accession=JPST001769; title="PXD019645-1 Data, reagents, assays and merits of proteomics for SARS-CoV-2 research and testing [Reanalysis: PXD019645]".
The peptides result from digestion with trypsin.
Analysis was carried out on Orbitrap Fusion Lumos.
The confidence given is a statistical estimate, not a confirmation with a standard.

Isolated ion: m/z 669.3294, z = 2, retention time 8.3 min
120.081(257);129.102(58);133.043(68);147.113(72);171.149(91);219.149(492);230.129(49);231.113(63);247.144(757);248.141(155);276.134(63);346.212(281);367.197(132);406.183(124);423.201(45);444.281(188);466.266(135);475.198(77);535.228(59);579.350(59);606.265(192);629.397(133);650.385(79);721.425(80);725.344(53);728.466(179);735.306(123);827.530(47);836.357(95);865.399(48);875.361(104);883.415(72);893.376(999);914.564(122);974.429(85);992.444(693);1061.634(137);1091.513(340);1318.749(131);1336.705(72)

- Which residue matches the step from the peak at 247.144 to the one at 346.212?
  The difference is 99.068, which corresponds to valine (V), residue mass 99.068.

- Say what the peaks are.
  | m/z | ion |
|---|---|
| 120.08 | imm F |
| 133.04 | imm C(cam) |
| 219.15 | a2 |
| 247.14 | b2 |
| 346.21 | b3 |
| 406.18 | y3 |
| 535.23 | y4 |
| 606.27 | y5 |
| 735.31 | y6 |
| 836.36 | y7 |
| 875.36 | y8-H2O |
| 893.38 | y8 |
| 974.43 | y9-H2O |
| 992.44 | y9 |
| 1091.51 | y10 |

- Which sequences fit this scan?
  VFVVGTEAEAC[+57.0215]R - 0.99

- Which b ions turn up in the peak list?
  b2 and b3.